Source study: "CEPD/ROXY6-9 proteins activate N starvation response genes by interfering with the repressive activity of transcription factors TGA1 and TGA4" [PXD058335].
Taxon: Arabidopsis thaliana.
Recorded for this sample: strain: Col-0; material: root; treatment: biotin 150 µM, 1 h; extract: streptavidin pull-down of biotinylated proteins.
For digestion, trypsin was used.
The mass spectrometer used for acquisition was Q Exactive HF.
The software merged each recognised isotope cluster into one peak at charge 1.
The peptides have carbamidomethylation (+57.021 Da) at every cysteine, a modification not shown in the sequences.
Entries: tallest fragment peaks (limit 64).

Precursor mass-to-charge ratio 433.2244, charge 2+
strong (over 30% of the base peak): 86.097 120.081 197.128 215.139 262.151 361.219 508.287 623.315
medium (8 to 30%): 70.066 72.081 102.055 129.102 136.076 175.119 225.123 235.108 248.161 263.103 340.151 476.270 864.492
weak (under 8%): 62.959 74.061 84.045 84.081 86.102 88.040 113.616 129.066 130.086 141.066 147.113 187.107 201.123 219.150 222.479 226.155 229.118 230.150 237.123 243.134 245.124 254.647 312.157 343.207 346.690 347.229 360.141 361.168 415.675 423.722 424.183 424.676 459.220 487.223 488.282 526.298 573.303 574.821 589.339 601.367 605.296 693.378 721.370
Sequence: ELDFVSR
How sure: 99%
Theoretical neutral mass: 864.4341 Da
Mass error: +0.1 ppm
Share of listed intensity explained: 74%
Bond coverage: 5 of 6
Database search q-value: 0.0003
Peak annotations: 175.12 is y1; 262.15 is y2; 361.22 is y3; 508.29 is y4; 254.65 is y4++; 623.32 is y5; 312.16 is y5++; 243.13 is b2; 245.12 is y2-NH3; 343.21 is y3-H2O; 225.12 is b2-H2O; 340.15 is b3-H2O; 487.22 is b4-H2O; 102.06 is a1; 215.14 is a2; 187.11 is VS internal; 201.12 is LD-CO internal; 229.12 is LD internal; 235.11 is DF-CO internal; 263.10 is DF internal; 72.08 is imm V; 84.05 is imm E-H2O; 86.10 is imm L/I; 88.04 is imm D; 120.08 is imm F